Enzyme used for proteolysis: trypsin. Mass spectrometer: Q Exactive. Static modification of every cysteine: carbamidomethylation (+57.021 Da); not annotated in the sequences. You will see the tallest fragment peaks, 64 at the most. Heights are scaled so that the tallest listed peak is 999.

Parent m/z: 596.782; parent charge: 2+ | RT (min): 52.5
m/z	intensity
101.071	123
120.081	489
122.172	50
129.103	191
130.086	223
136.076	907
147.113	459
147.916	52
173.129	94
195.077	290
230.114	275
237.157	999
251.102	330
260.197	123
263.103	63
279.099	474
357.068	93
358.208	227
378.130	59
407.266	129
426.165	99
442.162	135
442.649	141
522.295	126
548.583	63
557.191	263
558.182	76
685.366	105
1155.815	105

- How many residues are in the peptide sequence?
  It contains 9 residues.

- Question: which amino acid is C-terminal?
  K = lysine.

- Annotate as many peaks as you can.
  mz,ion
147.11,y1 +K
260.20,y2 +I
407.27,y3 +F
522.30,y4 +D
230.11,b2 +TQ
129.10,y1-H2O
130.09,y1-NH3
251.10,int DY-CO
263.10,int DF
279.10,int DY
426.17,int YDF
442.16,int DYY
557.19,int DYYD
101.07,immonium Q
120.08,immonium F
136.08,immonium Y

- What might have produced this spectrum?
  * TQDYYDFIK, almost certain, 99%

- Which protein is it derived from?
  Uncharacterized protein (HMPREF9195_00637, A0AA87NS27, Treponema medium), residues 126 to 134.

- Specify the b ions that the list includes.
  b2.